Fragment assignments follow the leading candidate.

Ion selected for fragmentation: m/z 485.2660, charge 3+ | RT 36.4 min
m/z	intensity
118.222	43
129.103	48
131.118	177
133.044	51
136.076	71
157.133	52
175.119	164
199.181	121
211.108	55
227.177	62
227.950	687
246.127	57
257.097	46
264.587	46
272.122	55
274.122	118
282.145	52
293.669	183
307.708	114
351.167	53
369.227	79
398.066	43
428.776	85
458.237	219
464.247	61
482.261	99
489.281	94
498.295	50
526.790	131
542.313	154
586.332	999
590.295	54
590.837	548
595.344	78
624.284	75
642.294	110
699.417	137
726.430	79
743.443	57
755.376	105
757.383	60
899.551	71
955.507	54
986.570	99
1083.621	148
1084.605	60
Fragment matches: 489.281 (y4), 586.332 (y5), 293.669 (y5++), 699.417 (y6), 986.570 (y9), 1083.621 (y10), 542.313 (y10++), 590.837 (y11++), 274.122 (b2), 642.294 (b6), 755.376 (b7), 129.103 (y1-H2O), 624.284 (b6-H2O), 246.127 (a2), 199.181 (LL-CO internal), 227.177 (LL internal), 272.122 (PSS internal), 282.145 (PPS internal), 482.261 (PPSSL internal), 498.295 (PSSLL internal), 595.344 (PPSSLL internal), 133.044 (C(cam) immonium)
Matches:
1) IC[Carbamidomethyl]PPSSLLPADRK | 99%
Modifications: carbamidomethylation on C2 | Theoretical neutral mass: 1452.7759 Da | Precursor error: +0.2 ppm | Bond coverage: 7 of 12 | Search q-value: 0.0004 | Residues whose order the peaks leave open: I1-C2, A10-K13

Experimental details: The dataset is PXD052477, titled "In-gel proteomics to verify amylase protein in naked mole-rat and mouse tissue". Species in the dataset: Mus musculus and Heterocephalus glaber. The sample was digested using trypsin. Peptides were fragmented with HCD and the spectra were recorded on Orbitrap Exploris 480.